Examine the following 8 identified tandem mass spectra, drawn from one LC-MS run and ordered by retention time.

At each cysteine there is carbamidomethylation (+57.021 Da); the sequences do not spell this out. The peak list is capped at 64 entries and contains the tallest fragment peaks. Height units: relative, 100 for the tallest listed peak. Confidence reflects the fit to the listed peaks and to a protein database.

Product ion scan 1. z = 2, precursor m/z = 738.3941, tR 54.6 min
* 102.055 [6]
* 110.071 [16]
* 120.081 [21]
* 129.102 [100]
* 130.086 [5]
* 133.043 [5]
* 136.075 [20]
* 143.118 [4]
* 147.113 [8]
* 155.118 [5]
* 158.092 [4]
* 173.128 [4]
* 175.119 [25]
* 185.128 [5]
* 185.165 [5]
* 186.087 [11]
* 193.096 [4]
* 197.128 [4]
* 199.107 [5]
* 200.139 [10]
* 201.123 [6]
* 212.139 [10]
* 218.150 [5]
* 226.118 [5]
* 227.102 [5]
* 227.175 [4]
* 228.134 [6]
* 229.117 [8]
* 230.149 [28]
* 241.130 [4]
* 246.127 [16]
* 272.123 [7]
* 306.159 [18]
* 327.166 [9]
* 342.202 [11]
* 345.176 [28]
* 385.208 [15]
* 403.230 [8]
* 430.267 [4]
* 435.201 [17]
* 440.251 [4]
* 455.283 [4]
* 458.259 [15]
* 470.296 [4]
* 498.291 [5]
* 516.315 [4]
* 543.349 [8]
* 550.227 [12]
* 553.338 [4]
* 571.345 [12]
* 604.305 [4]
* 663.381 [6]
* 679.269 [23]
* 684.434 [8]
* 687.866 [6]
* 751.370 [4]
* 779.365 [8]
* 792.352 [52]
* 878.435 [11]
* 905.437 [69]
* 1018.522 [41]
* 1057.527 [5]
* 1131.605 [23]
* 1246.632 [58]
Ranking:
- TKDLLLLEDEMR (99%)
PTMs: none; Monoisotopic mass: 1474.7701 Da; Residues whose order the peaks leave open: none
Peak identities: 102.055 immonium E, 158.092 y1-NH3, 175.119 y1, 201.123 int. DL-CO, 212.139 b2-H2O, 227.175 int. LL, 229.117 int. DL, 230.149 b2, 306.159 y2, 327.166 b3-H2O, 342.202 int. DLL, 345.176 b3, 430.267 a4, 435.201 y3, 440.251 b4-H2O, 455.283 int. DLLL, 458.259 b4, 470.296 int. KDLL, 543.349 a5, 550.227 y4, 553.338 b5-H2O, 571.345 b5, 679.269 y5, 684.434 b6, 687.866 y11(2+), 792.352 y6, 905.437 y7, 1018.522 y8, 1131.605 y9, 1246.632 y10

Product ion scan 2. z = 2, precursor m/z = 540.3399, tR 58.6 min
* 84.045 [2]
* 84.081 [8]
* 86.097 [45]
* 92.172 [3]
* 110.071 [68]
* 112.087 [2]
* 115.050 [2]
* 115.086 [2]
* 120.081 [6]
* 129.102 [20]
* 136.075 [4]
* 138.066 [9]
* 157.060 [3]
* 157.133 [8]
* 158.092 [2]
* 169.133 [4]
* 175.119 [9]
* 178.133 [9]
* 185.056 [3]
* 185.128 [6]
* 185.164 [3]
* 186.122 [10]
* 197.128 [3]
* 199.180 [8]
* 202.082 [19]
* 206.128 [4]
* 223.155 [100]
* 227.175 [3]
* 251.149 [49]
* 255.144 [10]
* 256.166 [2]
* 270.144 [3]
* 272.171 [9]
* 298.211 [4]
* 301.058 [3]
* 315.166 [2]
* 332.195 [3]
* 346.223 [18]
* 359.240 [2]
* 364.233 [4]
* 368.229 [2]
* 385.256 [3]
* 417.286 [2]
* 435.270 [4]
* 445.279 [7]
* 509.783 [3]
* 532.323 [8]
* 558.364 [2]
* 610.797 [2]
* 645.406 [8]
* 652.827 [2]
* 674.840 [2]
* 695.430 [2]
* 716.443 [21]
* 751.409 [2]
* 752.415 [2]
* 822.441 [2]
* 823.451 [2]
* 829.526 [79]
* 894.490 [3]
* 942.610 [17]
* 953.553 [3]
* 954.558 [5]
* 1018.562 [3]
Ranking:
- HILAIFIPR (99%)
PTMs: none; Monoisotopic mass: 1078.6651 Da; Residues whose order the peaks leave open: none
Peak identities: 86.097 immonium L/I, 110.071 immonium H, 112.087 immonium R-NH3, 120.081 immonium F, 157.133 int. LA-CO, 158.092 y1-NH3, 175.119 y1, 185.128 int. LA, 199.180 int. IL-CO, 223.155 a2, 227.175 int. IL, 251.149 b2, 255.144 y2-NH3, 272.171 y2, 298.211 int. ILA, 332.195 int. AIF, 346.223 b3-H2O, 364.233 b3, 368.229 y3-NH3, 385.256 y3, 435.270 b4, 445.279 int. LAIF, 532.323 y4, 645.406 y5, 716.443 y6, 829.526 y7, 942.610 y8

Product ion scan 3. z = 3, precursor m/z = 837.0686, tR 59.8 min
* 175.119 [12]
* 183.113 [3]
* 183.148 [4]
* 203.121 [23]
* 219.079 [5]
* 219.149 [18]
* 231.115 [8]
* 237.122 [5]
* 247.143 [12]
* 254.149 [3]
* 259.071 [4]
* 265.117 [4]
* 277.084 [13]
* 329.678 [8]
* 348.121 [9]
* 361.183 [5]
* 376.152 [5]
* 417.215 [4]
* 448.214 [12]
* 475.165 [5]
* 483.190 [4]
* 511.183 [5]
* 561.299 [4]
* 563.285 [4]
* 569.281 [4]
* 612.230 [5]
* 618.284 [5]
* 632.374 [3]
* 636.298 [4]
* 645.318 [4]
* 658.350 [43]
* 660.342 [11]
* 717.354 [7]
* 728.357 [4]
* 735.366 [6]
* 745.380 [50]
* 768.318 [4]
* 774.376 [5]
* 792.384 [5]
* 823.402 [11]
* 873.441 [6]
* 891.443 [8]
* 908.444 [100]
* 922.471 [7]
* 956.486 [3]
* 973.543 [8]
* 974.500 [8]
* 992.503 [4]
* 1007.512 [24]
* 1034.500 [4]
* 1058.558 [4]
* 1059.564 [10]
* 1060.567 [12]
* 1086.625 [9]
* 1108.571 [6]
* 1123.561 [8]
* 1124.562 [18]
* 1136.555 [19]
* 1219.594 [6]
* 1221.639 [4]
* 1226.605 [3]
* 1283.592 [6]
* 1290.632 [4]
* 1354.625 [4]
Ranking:
- VFTGSSGVGVTYAM[Oxidation]EVYSPISGER (99%)
PTMs: oxidation on M14; Monoisotopic mass: 2508.1843 Da; Residues whose order the peaks leave open: V1-F2, T3-G7, V10-T11, G22-E23
Peak identities: 175.119 y1, 219.079 int. AM[Oxidation], 219.149 a2, 237.122 int. TY-CO, 247.143 b2, 265.117 int. TY, 277.084 int. M[Oxidation]E, 329.678 y6(2+), 348.121 int. AM[Oxidation]E, 361.183 y3, 376.152 int. M[Oxidation]EV, 448.214 y4, 483.190 int. TYAM[Oxidation], 511.183 int. YAM[Oxidation]E, 561.299 y5, 618.284 b7-H2O, 636.298 b7, 658.350 y6, 717.354 b8-H2O, 728.357 y7-NH3, 735.366 b8, 745.380 y7, 774.376 b9-H2O, 792.384 b9, 873.441 b10-H2O, 908.444 y8, 974.500 b11-H2O, 992.503 b11, 1007.512 y9, 1136.555 y10, 1219.594 y11-CH4SO, 1226.605 b13, 1283.592 y11, 1290.632 y12-CH4SO, 1354.625 y12

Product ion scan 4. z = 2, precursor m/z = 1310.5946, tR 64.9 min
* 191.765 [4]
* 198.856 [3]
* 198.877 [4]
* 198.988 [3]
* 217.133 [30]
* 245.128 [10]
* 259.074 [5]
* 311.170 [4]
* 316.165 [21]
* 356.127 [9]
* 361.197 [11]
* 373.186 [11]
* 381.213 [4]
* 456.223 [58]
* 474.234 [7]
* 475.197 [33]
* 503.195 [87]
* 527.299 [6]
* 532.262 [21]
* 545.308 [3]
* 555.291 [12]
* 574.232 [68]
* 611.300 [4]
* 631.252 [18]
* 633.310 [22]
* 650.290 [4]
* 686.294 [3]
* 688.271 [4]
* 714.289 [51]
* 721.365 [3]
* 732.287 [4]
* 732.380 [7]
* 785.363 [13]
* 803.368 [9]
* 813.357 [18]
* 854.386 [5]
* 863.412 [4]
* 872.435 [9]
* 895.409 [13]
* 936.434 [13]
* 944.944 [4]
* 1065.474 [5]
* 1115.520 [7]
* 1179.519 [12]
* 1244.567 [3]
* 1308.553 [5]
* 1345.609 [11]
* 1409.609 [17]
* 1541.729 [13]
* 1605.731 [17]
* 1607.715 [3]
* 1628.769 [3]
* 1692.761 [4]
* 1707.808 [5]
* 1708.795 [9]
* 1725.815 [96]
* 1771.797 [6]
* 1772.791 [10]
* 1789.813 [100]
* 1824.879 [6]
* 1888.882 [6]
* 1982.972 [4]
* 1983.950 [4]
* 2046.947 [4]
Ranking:
- [Gln->pyro-Glu]-QM[Oxidation]PFAGTVPSPVTENEGM[Oxidation]VTGNWR (99%)
PTMs: cyclisation to pyroglutamate on the N-terminus, oxidation on M2 and oxidation on M18; Monoisotopic mass: 2619.1734 Da; Residues whose order the peaks leave open: Q1-M2, P11-V12, G17-M18, G21-N22, W23-R24
Peak identities: 217.133 int. PF-CO, 245.128 int. PF, 259.074 b2, 316.165 int. PFA, 356.127 b3, 361.197 y2, 373.186 int. PFAG, 381.213 int. VPSP, 474.234 int. PFAGT, 475.197 a4, 503.195 b4, 532.262 y4, 574.232 b5, 611.300 int. PSPVTE, 631.252 b6, 633.310 y5, 714.289 b7-H2O, 732.380 y6, 803.368 y14(2+), 813.357 b8-H2O, 863.412 y16-CH4SO(2+), 872.435 y8-CH4SO, 895.409 y16(2+), 936.434 y8, 944.944 y17(2+), 1065.474 y9, 1115.520 y10-CH4SO, 1179.519 y10, 1244.567 y11-CH4SO, 1308.553 y11, 1345.609 y12-CH4SO, 1409.609 y12, 1541.729 y14-CH4SO, 1605.731 y14, 1628.769 y15-CH4SO, 1692.761 y15, 1725.815 y16-CH4SO, 1771.797 y16-H2O, 1772.791 y16-NH3, 1789.813 y16, 1824.879 y17-CH4SO, 1888.882 y17, 2046.947 y19

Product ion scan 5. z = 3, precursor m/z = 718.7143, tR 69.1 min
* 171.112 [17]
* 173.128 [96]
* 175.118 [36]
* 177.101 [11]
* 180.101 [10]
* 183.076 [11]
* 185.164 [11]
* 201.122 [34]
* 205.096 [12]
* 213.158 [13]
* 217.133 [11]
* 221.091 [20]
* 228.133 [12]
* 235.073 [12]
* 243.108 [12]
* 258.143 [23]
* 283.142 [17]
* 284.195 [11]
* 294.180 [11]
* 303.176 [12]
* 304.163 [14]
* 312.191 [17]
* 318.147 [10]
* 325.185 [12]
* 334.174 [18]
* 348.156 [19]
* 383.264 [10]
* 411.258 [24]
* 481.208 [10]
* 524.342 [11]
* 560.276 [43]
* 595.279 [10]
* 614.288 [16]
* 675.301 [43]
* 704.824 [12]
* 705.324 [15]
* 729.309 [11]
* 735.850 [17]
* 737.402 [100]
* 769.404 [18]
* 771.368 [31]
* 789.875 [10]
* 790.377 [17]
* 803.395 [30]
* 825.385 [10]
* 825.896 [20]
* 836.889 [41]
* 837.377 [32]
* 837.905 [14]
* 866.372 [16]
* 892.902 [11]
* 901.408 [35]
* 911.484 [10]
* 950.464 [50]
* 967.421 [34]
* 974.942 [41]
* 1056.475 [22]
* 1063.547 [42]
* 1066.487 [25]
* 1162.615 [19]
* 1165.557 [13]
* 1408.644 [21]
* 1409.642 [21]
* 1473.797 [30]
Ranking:
- YGIM[Oxidation]SIPTLVIFKDGAEAGR (99%)
PTMs: oxidation on M4; Monoisotopic mass: 2153.1191 Da; Residues whose order the peaks leave open: Y1-G2, S5-I6, P7-L9, G15-E17, A18-G19
Peak identities: 175.118 y1, 221.091 b2, 294.180 int. IPT-H2O, 303.176 y3, 312.191 int. IPT, 318.147 int. GIM[Oxidation], 334.174 b3, 348.156 int. IM[Oxidation]S, 411.258 int. PTLV, 481.208 b4, 524.342 int. PTLVI, 560.276 y6, 675.301 y7, 737.402 y14(2+), 803.395 y8, 950.464 y9, 1063.547 y10, 1162.615 y11, 1473.797 y14
Probable second peptide in the scan: TVGFVAGLGGEVVTHDEFYR (3+, m/z 718.36): 201.122 b2, 258.143 b3, 614.288 y4, 866.372 y6, 967.421 y7, 1066.487 y8, 1165.557 y9, 1408.644 y12

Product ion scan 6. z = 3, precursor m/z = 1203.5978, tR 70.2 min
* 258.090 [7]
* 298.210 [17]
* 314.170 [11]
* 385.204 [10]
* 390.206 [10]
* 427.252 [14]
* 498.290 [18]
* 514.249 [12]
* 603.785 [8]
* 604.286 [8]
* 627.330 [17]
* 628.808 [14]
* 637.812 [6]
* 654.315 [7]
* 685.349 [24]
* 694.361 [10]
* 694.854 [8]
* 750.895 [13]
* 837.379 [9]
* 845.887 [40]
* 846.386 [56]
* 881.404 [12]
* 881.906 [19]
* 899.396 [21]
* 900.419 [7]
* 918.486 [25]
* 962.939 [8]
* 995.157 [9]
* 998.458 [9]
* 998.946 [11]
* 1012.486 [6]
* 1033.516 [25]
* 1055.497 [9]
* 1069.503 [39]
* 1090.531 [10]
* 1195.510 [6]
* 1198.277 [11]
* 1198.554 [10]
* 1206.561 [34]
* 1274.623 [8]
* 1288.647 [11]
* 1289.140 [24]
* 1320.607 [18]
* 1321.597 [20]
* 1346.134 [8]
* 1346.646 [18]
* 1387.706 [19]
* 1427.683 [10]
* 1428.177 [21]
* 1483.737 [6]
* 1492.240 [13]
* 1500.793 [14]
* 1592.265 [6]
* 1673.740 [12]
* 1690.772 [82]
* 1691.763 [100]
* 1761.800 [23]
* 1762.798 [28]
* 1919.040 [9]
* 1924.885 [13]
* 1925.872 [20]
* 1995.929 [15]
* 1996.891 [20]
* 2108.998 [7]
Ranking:
- ALIEAEKYDGPSLIIAYAPCINHGINMTYSQR (99%)
PTMs: only the fixed ones; Monoisotopic mass: 3607.7803 Da; Residues whose order the peaks leave open: A1-I3, P11-S12, P19-I21, N26-M27, T28-Y29, S30-R32
Peak identities: 258.090 int. PC, 298.210 b3, 314.170 int. IEA, 390.206 y3, 427.252 b4, 498.290 b5, 603.785 y10(2+), 604.286 y10(2+) M+1, 627.330 b6, 628.808 b12-H2O(2+), 637.812 b12(2+), 654.315 y5, 685.349 b13-H2O(2+), 694.361 b13(2+), 750.895 b14(2+), 837.379 y14-NH3(2+), 845.887 y14(2+), 846.386 y14(2+) M+1, 881.404 y15(2+), 881.906 y15(2+) M+1, 899.396 y7, 918.486 b8, 962.939 y16(2+), 998.458 y17(2+), 1012.486 y8, 1033.516 b9, 1069.503 y9, 1090.531 b10, 1206.561 y10, 1274.623 b12, 1288.647 y23(2+), 1289.140 y23(2+) M+1, 1320.607 y11, 1346.134 y24(2+), 1346.646 y24(2+) M+1, 1387.706 b13, 1427.683 y25(2+), 1428.177 y25(2+) M+1, 1500.793 b14, 1673.740 y14-NH3, 1690.772 y14, 1691.763 y14 M+1, 1761.800 y15, 1762.798 y15 M+1, 1924.885 y16, 1995.929 y17, 2108.998 y18

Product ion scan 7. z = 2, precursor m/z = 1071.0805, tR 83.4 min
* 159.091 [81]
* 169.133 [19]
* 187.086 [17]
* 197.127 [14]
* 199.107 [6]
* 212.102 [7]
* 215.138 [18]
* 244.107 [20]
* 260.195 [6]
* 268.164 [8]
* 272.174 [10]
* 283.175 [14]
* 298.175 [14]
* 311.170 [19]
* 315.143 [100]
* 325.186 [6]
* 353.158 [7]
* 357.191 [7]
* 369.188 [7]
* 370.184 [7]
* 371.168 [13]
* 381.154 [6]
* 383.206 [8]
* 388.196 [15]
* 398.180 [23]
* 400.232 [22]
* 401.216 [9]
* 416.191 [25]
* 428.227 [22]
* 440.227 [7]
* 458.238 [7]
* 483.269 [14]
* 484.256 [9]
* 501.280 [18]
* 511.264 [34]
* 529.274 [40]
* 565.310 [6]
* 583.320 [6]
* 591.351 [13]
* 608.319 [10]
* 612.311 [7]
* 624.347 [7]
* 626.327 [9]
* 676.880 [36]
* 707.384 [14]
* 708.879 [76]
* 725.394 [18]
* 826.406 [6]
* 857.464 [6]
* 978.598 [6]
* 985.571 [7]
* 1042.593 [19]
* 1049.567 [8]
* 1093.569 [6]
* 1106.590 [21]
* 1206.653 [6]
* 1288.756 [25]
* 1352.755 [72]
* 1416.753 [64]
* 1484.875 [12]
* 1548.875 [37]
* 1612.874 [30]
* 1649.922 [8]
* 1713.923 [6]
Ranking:
- AGWITPVPGGVGPM[Oxidation]TIAM[Oxidation]LLK (90%)
PTMs: oxidation on M14 and oxidation on M18; Monoisotopic mass: 2140.1425 Da; Residues whose order the peaks leave open: A1-W3, P8-V11, P13-I16, A17-L19, L20-K21
Peak identities: 159.091 immonium W, 169.133 int. PV-CO, 197.127 int. PV, 199.107 int. TP, 212.102 int. PGG, 215.138 int. IT, 244.107 int. GW, 260.195 y2, 298.175 int. TPV, 311.170 int. VPGG, 315.143 b3, 357.191 int. GWI, 383.206 int. WIT-H2O, 400.232 a4, 401.216 int. WIT, 428.227 b4, 458.238 int. GWIT, 501.280 a5, 511.264 b5-H2O, 529.274 b5, 591.351 y5, 608.319 b6-H2O, 626.327 b6, 676.880 y14-CH4SO(2+), 707.384 b7-H2O, 708.879 y14(2+), 725.394 b7, 857.464 y17(2+), 985.571 y9-CH4SO, 1042.593 y10-CH4SO, 1049.567 y9, 1106.590 y10, 1352.755 y14-CH4SO, 1416.753 y14, 1548.875 y16-CH4SO, 1612.874 y16, 1649.922 y17-CH4SO, 1713.923 y17

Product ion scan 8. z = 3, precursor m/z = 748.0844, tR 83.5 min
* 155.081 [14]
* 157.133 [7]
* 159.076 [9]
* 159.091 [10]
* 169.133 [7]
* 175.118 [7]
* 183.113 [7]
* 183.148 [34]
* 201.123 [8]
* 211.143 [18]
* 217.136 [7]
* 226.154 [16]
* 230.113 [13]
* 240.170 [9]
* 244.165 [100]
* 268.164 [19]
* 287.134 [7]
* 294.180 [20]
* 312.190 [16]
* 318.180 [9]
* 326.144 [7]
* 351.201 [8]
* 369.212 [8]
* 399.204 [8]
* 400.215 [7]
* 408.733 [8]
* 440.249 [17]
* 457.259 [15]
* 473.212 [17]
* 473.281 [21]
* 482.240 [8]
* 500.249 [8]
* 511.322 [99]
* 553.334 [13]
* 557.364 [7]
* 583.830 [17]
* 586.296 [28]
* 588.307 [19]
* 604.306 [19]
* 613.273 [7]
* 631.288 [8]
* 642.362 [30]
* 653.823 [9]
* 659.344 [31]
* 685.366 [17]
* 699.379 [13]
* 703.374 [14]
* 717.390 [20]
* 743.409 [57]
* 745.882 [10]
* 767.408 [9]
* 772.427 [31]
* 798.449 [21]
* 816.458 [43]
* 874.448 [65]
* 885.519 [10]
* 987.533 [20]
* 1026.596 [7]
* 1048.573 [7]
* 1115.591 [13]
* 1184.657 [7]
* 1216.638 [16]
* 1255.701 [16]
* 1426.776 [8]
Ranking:
- LSAGAGFIVPITGAIMTMPGLPK (99%)
PTMs: none; Monoisotopic mass: 2241.2265 Da; Residues whose order the peaks leave open: L1-S2, A3-A5, G6-F7, P10-I11, P19-L21, P22-K23
Peak identities: 155.081 int. PG, 159.076 int. SA, 183.113 b2-H2O, 183.148 int. PI-CO, 201.123 b2, 211.143 int. PI, 226.154 y2-H2O, 230.113 int. TGA, 244.165 y2, 268.164 int. PGL, 287.134 int. SAGA, 294.180 int. PIT-H2O, 312.190 int. PIT, 318.180 int. GFI, 369.212 int. PITG, 399.204 int. MPGL, 400.215 b5, 440.249 int. PITGA, 511.322 y5, 553.334 int. PITGAI, 586.296 b7-H2O, 604.306 b7, 642.362 y6, 699.379 b8-H2O, 717.390 b8, 743.409 y7, 798.449 b9-H2O, 816.458 b9, 874.448 y8, 987.533 y9, 1026.596 b11, 1115.591 y11, 1184.657 b13, 1216.638 y12, 1255.701 b14, 1426.776 y14

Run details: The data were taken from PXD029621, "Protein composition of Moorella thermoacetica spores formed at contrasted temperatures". Sample from Moorella thermoacetica ATCC 39073. The study asks how sporulation temperature affects the structure and protein composition of Moorella thermoacetica spores. Spores were produced at the optimal (55 °C) or low-limit (45 °C) temperature, and total spore protein extracts were compared by label-free shotgun proteomics on three biological replicates per temperature. Sample details: strain: ATCC 39073; material: spores; treatment: sporulation at 55 °C; medium: meat liver agar; extract: total spore protein extract. The enzyme used for digestion was trypsin. Instrument: Exactive Plus (fragmentation by HCD).